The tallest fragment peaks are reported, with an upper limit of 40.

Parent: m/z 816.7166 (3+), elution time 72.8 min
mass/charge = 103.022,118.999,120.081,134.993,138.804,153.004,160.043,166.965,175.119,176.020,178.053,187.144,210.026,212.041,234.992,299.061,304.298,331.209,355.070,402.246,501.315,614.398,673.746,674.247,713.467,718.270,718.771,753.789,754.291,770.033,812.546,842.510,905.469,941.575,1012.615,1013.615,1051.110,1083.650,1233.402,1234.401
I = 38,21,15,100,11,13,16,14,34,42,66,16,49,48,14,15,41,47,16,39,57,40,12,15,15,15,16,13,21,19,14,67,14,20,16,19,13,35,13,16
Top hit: QEDMDWEDDSLAAVEVLVAGVR selected as M+1 [probable]
Mods: none; Elemental formula: C104H163N27O39S; Calculated monoisotopic mass: 2446.1322 Da; Intensity explained: 38%; Species: Homo sapiens; Observed mass: 2447.128 Da (M+1 peak)
Peak annotations: y1 = 175.12, y3 = 331.21, y4 = 402.25, y5 = 501.32, y6 = 614.40, y7 = 713.47, y8 = 842.51, y9 = 941.58, y10 = 1012.62, y10 M+1 = 1013.62, y11 = 1083.65, b10-H2O = 1233.40, b10-H2O M+1 = 1234.40

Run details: Sample from Homo sapiens. Sample details: strain: U2OS; material: cells; method: Q Exactive HF; fraction: F2. The peptides result from digestion with trypsin. Fragmented by HCD.